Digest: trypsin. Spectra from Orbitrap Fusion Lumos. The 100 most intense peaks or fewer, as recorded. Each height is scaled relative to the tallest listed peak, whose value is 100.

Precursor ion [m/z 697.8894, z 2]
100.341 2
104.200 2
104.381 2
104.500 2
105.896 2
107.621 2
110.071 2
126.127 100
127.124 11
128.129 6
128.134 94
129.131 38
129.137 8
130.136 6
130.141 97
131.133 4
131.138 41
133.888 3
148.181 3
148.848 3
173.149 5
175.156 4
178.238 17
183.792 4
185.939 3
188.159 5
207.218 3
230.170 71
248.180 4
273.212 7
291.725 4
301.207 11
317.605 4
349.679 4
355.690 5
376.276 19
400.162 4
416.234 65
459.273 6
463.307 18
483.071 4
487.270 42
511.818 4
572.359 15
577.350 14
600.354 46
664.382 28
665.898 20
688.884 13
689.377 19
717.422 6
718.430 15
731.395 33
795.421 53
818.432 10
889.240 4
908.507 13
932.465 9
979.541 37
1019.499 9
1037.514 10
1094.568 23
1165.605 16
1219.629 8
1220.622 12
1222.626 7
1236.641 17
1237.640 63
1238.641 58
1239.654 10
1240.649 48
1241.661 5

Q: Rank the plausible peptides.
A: [+229.1629]-ADAIMSNSK[+229.1629] - 99%

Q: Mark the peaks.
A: 376.28 = y(1) | 463.31 = y(2) | 577.35 = y(3) | 664.38 = y(4) | 795.42 = y(5) | 908.51 = y(6) | 979.54 = y(7) | 1094.57 = y(8) | 301.21 = b(1) | 416.23 = b(2) | 487.27 = b(3) | 600.35 = b(4) | 731.40 = b(5) | 818.43 = b(6) | 932.47 = b(7) | 1019.50 = b(8) | 273.21 = a(1) | 459.27 = a(3) | 572.36 = a(4) | 688.88 = parent-H2O(2+) | 689.38 = parent-NH3(2+) | 230.17 = intact tag | 126.13 = tag reporter | 127.12 = tag reporter | 128.13 = tag reporter | 128.13 = tag reporter | 129.13 = tag reporter | 129.14 = tag reporter | 130.14 = tag reporter | 130.14 = tag reporter | 131.13 = tag reporter | 131.14 = tag reporter

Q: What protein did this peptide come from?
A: Globin A1 (GLNA1, M3WVZ4), residues 52 to 60.